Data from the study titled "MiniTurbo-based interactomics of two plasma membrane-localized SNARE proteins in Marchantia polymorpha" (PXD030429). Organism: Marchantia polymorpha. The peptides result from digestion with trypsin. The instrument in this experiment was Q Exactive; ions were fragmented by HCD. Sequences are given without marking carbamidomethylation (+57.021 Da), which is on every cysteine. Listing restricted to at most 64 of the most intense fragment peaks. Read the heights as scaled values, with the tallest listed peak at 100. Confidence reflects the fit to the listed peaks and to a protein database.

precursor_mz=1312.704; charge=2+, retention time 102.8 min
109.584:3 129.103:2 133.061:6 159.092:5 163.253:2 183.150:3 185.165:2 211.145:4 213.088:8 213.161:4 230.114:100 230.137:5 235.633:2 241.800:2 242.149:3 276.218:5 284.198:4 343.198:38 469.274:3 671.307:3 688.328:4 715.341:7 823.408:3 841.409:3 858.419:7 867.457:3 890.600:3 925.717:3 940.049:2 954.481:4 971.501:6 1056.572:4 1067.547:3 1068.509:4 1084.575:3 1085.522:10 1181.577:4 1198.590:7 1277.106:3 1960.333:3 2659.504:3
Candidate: IVWNSDIQEIILSTNSGQIGILPN
How sure: 90%
PTMs: none; Elemental formula: C117H190N30O38; Calculated monoisotopic mass: 2623.3857 Da; Backbone bonds with an ion: 7 of 23; Taxon: Marchantia polymorpha; Observed mass: 2623.393 Da
Ions assigned: {"y1 +N": 133.061, "y2 +P": 230.114, "y3 +L": 343.198, "b2 +IV": 213.161, "b6": 715.341, "b9 +IQE": 1085.522, "b10 +I": 1198.590, "y2-NH3": 213.088, "b9-NH3": 1068.509, "b10-NH3": 1181.577, "a2": 185.165, "internal LP-CO": 183.150, "internal LP": 211.145, "internal IQ": 242.149, "internal IGI": 284.198, "imm W": 159.092}